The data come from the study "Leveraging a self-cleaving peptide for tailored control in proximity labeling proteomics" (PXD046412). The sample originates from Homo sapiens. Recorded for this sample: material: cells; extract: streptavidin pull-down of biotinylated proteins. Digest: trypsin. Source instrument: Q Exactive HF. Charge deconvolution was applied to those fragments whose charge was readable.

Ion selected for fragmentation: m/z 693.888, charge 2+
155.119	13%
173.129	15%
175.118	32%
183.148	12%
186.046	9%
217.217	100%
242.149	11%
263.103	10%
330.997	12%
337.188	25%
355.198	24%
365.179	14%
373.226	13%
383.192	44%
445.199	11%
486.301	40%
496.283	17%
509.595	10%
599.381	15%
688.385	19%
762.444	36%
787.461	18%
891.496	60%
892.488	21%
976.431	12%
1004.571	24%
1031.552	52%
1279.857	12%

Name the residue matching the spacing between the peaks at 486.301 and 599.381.
The gap comes to 113.080. The residue that fits is leucine or isoleucine (L/I), residue mass 113.084.

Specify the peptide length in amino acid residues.
A total of 12 residues.

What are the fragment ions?
- 891.496: y7
- 383.192: b4
- 486.301: y4
- 762.444: y6
- 175.118: y1
- 1004.571: y8
- 355.198: a4
- 496.283: b5
- 599.381: y5
- 365.179: b4-18

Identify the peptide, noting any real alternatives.
[Gln->pyro-Glu]-QASIIEYLPTLR
P(correct): 0.99

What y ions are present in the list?
y1, y4, y5, y6, y7 and y8.

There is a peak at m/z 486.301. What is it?
The signal at m/z 486.301 is annotated y4: the last 4 residues (PTLR), charge 1+.

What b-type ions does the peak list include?
b4 and b5.